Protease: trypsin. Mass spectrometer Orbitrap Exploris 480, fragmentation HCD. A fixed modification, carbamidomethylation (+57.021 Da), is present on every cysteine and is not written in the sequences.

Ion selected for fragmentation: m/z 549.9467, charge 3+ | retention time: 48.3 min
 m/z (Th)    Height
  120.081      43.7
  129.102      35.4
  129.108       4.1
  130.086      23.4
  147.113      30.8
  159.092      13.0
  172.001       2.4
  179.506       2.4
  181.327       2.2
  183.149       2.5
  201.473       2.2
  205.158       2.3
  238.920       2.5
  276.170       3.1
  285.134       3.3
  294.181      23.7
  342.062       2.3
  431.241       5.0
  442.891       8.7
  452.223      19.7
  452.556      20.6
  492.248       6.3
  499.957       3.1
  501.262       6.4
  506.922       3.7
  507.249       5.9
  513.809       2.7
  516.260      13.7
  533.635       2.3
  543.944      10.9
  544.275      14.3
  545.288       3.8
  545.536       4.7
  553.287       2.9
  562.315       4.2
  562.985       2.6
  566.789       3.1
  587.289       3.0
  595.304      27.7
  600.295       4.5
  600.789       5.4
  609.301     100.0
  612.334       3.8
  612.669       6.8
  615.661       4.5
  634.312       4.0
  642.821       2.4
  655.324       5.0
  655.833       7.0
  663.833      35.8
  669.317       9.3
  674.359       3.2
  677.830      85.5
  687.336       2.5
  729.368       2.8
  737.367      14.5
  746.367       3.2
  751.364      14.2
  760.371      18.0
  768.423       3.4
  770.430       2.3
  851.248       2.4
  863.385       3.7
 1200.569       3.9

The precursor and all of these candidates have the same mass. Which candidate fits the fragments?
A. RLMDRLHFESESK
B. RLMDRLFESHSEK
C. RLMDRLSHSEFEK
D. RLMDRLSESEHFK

The answer is D, RLMDRLSESEHFK. Totals of matched b and y ions: 6 for A, 7 for B, 6 for C and 11 for D.

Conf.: 99%
Peak annotations: {"120.081": "immonium F", "129.102": "y1-H2O+", "130.086": "y1-NH3+", "147.113": "y1+", "276.170": "y2-H2O+", "285.134": "internal HF", "294.181": "y2+", "431.241": "y3+", "501.262": "b8++", "516.260": "b4+", "543.944": "precursor-H2O+++", "544.275": "precursor-NH3+++", "566.789": "y9++", "600.295": "b10-H2O++", "600.789": "b10-NH3++", "609.301": "b10++", "669.317": "b11-NH3++", "677.830": "b11++", "737.367": "y12-H2O++", "746.367": "y12++", "751.364": "b12++", "768.423": "b6-NH3+", "863.385": "y7+", "1200.569": "b10-NH3+"}